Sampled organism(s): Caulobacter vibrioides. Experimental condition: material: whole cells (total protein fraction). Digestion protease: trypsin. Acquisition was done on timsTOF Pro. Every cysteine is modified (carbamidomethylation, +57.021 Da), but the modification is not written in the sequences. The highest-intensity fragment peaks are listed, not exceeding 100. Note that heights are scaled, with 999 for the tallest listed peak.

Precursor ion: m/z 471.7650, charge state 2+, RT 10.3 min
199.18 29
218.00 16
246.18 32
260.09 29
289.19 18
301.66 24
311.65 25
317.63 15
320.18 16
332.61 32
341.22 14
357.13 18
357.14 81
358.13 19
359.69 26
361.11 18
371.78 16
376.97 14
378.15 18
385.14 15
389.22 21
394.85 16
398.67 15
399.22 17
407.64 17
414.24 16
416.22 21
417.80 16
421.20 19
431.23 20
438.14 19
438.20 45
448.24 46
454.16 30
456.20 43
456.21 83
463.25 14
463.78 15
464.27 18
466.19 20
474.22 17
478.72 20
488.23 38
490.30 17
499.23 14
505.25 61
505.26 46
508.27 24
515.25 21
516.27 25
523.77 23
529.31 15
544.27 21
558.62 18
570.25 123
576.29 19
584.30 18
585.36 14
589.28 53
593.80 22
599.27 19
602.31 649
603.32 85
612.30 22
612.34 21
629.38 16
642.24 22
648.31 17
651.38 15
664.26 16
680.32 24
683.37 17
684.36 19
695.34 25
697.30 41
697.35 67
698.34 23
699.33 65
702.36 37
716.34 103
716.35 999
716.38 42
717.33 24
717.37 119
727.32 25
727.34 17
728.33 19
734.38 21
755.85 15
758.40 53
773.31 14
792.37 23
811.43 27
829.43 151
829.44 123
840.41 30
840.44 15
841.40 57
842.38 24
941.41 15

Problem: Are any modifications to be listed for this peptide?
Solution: None.

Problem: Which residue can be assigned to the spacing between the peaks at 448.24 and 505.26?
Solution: Peak-to-peak difference 57.02; matches glycine (G), residue mass 57.02.

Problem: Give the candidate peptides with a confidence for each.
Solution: IINPGSDVK
Probability: 0.99
Competing matches: none in contention

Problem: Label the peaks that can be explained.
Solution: 246.18 (y2) | 448.24 (y4) | 505.26 (y5) | 602.31 (y6) | 301.66 (y6(2+)) | 716.35 (y7) | 829.44 (y8) | 341.22 (b3) | 697.35 (b7) | 488.23 (y5-NH3) | 584.30 (y6-H2O) | 698.34 (y7-H2O) | 699.33 (y7-NH3) | 811.43 (y8-H2O) | 680.32 (b7-NH3) | 199.18 (a2) | 463.25 (precursor-NH3(2+)) | 260.09 (GSD internal) | 357.14 (PGSD internal) | 456.21 (PGSDV internal)

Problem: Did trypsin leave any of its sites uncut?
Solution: No, none.

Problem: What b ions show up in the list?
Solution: b3 and b7.

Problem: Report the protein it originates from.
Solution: OmpA-related protein (CC_0925, Q9A9P9), residues 786 to 794.

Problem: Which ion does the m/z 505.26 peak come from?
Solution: The peak at m/z 505.26 is assigned to y5, which represents the last 5 residues (GSDVK), charge 1+.